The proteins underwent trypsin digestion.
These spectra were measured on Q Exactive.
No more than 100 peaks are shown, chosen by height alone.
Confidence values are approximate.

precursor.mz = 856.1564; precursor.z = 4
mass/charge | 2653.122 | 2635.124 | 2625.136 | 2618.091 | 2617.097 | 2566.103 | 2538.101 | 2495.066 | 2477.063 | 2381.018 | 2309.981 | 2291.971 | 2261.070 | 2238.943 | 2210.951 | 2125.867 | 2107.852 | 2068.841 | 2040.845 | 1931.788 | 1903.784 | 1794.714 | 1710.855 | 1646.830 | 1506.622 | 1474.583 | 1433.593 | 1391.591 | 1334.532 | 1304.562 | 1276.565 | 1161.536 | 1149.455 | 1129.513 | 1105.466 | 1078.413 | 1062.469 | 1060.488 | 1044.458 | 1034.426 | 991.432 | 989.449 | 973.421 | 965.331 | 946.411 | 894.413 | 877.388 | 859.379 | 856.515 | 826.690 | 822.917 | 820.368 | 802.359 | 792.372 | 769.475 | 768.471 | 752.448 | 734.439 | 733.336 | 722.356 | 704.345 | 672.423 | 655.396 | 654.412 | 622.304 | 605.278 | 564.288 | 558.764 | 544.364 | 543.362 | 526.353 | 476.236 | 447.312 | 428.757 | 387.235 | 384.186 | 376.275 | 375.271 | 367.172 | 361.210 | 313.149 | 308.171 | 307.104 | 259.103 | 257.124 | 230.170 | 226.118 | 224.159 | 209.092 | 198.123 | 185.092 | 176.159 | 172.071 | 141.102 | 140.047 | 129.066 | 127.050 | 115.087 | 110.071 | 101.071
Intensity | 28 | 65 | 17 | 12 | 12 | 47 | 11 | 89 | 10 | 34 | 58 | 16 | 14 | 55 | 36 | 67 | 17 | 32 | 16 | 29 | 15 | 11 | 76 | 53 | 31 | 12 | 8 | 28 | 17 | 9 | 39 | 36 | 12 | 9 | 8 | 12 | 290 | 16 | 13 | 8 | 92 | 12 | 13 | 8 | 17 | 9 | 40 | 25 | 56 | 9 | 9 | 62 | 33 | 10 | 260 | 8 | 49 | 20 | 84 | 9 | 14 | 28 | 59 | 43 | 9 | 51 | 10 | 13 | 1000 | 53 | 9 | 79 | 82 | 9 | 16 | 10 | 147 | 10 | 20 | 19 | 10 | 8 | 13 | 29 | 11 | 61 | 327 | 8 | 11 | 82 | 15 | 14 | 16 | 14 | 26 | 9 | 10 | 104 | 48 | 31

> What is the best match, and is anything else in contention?
[TMT6plex]-MDEQSGNAVDDDSGSGHHGIAANASPQPAK[TMT6plex] (0.99)

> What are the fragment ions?
- 101.07: Imm-Q
- 110.07: Imm-H
- 172.07: internal GN
- 185.09: internal SP
- 198.12: internal PQ-CO
- 224.16: y2++
- 226.12: internal PQ
- 230.17: intact tag
- 257.12: internal AAN
- 259.10: internal SGN
- 308.17: internal HGI
- 313.15: internal SPQ
- 361.21: b1+
- 376.28: y1+
- 384.19: internal ASPQ
- 428.76: y6++
- 447.31: y2+
- 476.24: b2+
- 526.35: y3-H2O+
- 544.36: y3+
- 605.28: b3+
- 654.41: y4-H2O+
- 655.40: y4-NH3+
- 672.42: y4+
- 733.34: b4+
- 752.45: y5-NH3+
- 769.48: y5+
- 792.37: a5+
- 802.36: b5-H2O+
- 820.37: b5+
- 859.38: b6-H2O+
- 877.39: b6+
- 973.42: b7-H2O+
- 991.43: b7+
- 1044.46: b8-H2O+
- 1062.47: b8+
- 1161.54: b9+
- 1276.57: b10+
- 1391.59: b11+
- 1506.62: b12+
- 1794.71: b16+
- 1903.78: a17+
- 1931.79: b17+
- 2040.85: a18+
- 2068.84: b18+
- 2107.85: b19-H2O+
- 2125.87: b19+
- 2210.95: a20+
- 2238.94: b20+
- 2261.07: y21+
- 2291.97: b21-H2O+
- 2309.98: b21+
- 2381.02: b22+
- 2477.06: b23-H2O+
- 2495.07: b23+
- 2538.10: a24+
- 2566.10: b24+
- 2625.14: a25+
- 2635.12: b25-H2O+
- 2653.12: b25+

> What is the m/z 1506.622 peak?
The peak at m/z 1506.622 is b12+: the first 12 residues (MDEQSGNAVDDD), charge 1+.